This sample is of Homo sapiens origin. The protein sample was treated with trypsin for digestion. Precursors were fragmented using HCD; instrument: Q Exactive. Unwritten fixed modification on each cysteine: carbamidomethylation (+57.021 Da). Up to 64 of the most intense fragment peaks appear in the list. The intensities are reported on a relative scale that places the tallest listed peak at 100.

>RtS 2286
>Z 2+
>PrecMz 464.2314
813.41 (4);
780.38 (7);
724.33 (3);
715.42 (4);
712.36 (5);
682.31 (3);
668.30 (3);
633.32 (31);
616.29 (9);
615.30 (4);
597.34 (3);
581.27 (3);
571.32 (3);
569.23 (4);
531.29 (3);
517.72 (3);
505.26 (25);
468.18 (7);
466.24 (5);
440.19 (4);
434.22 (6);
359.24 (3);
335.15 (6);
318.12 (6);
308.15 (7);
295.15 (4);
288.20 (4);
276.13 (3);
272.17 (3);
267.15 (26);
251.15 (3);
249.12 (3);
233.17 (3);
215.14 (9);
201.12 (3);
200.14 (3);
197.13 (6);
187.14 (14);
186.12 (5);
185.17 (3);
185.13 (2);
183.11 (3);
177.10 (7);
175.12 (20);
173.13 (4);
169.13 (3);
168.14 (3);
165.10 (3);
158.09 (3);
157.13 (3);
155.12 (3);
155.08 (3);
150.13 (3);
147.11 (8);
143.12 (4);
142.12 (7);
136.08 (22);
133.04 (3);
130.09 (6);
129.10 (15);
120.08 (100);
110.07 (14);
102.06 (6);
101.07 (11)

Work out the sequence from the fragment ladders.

For the precursor at m/z 464.2314 in charge state 2+, the neutral mass is 926.448 Da.

Take water plus a proton (19.018) as the start and read the y series from the C-terminus:
y1 175.12: +156.10 = R
y2 335.15: +160.03 = C(+57.02)
y3 434.22: +99.07 = V
y4 505.26: +71.04 = A
y5 633.32: +128.06 = Q
y6 780.38: +147.06 = F
The whole peptide (MH+) lies 147.08 above the last y ion, matching F

This spectrum was matched to FFQAVCR, which has a computed mass of 926.443 Da.

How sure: 99%
Fragment matches: 175.12 [y1 +R]; 335.15 [y2 +C]; 434.22 [y3 +V]; 505.26 [y4 +A]; 633.32 [y5 +Q]; 780.38 [y6 +F]; 295.15 [b2 +FF]; 158.09 [y1-17]; 318.12 [y2-17]; 616.29 [y5-17]; 267.15 [a2]; 276.13 [int(FQ)]; 101.07 [imm. Q]; 120.08 [imm. F]; 133.04 [imm. C(cam)]